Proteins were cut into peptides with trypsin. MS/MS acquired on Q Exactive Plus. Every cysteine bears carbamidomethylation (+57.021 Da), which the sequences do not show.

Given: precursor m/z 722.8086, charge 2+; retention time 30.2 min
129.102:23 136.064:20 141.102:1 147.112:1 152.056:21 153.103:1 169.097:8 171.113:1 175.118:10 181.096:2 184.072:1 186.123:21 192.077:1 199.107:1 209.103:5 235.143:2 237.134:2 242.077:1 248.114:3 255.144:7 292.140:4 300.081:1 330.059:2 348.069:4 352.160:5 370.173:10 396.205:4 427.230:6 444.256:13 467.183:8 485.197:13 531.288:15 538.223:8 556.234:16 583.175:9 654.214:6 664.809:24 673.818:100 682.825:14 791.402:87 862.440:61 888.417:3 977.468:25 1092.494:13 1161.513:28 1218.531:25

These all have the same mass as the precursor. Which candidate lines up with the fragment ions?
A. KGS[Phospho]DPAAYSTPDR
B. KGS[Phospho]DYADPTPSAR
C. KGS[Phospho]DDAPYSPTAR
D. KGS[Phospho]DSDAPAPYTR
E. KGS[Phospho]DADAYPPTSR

C.

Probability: 99%
What each peak is: [(673.818, "p-98^2"), (791.402, "y7"), (862.440, "y8"), (1161.513, "y11-98"), (977.468, "y9"), (1218.531, "y12-98"), (186.123, "b2"), (556.234, "b6-98"), (531.288, "y5"), (1092.494, "y10"), (444.256, "y4"), (485.197, "b5-98"), (175.118, "y1"), (370.173, "b4-98"), (583.175, "b5"), (169.097, "b2-17"), (255.144, "b3-98"), (654.214, "b6"), (427.230, "y4-17"), (396.205, "y7^2"), (181.096, "internal PT-18"), (199.107, "internal PT"), (171.113, "internal PT-28")]